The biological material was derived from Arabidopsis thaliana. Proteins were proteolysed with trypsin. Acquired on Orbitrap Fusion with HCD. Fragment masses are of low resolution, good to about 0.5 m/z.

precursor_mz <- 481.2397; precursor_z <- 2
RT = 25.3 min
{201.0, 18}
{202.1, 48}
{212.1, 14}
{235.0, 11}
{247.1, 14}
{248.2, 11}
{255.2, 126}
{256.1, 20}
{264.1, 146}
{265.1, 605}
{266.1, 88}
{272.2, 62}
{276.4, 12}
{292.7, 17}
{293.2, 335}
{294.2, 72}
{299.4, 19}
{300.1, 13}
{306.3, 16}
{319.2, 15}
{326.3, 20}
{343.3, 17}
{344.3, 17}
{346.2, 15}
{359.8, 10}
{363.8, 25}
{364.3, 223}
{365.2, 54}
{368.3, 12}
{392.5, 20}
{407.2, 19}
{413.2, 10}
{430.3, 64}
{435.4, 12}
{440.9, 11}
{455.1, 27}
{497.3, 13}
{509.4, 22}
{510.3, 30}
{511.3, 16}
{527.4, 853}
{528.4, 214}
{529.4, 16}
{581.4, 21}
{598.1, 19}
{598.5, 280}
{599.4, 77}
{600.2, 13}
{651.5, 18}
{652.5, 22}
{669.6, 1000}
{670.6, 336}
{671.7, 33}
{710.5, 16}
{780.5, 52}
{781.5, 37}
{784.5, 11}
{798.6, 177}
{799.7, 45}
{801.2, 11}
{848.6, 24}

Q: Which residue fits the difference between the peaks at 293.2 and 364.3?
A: The residue matching the gap of 71.1 is alanine (A), residue mass 71.0.

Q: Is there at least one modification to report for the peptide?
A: No.

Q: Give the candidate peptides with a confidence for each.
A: YEAAPSAPR (confidence 0.99)

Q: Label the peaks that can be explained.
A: 272.2 = y2 | 430.3 = y4 | 527.4 = y5 | 264.1 = y5^2 | 598.5 = y6 | 669.6 = y7 | 798.6 = y8 | 293.2 = b2 | 364.3 = b3 | 509.4 = y5-H2O | 510.3 = y5-NH3 | 581.4 = y6-NH3 | 652.5 = y7-NH3 | 780.5 = y8-H2O | 265.1 = a2 | 255.2 = y2-NH3 or y5-H2O^2 | 365.2 = b3 M+1 | 528.4 = y5 M+1 | 599.4 = y6 M+1 | 670.6 = y7 M+1 | 799.7 = y8 M+1

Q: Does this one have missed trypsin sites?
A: None present.